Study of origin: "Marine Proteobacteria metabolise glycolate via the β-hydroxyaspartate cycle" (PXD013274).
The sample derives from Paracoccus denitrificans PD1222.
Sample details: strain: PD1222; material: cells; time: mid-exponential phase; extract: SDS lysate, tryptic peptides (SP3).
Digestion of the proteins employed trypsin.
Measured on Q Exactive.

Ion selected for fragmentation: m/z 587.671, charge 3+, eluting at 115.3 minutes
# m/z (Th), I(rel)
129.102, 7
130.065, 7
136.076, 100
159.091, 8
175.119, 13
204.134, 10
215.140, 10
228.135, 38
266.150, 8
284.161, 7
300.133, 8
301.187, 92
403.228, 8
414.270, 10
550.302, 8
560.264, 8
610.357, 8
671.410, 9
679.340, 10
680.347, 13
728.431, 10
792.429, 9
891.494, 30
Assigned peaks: 136.08: imm(Y); 301.19: y3; 228.14: b2; 891.49: y9; 204.13: y2; 414.27: y4; 728.43: y8; 671.41: y7; 610.36: b6; 129.10: y1-H2O; 284.16: y3-NH3
Sequence: LNVPSVFIYGGSILPGK (prob. 0.99)
Mods: none
Formula: C84H133N19O22
Matched intensity: 74%
Cleavages seen: 8 of 16
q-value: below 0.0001
Source protein: Dihydroxy-acid dehydratase (ilvD, A1B3I2)
Measured neutral mass: 1759.991 Da
Apparently also in the isolation window: YGDM[Oxidation]APMAIIEFVER, 3+, precursor 586.61. Ions: 175.12: y1; 403.23: y3; 550.30: y4; 679.34: y5; 792.43: y6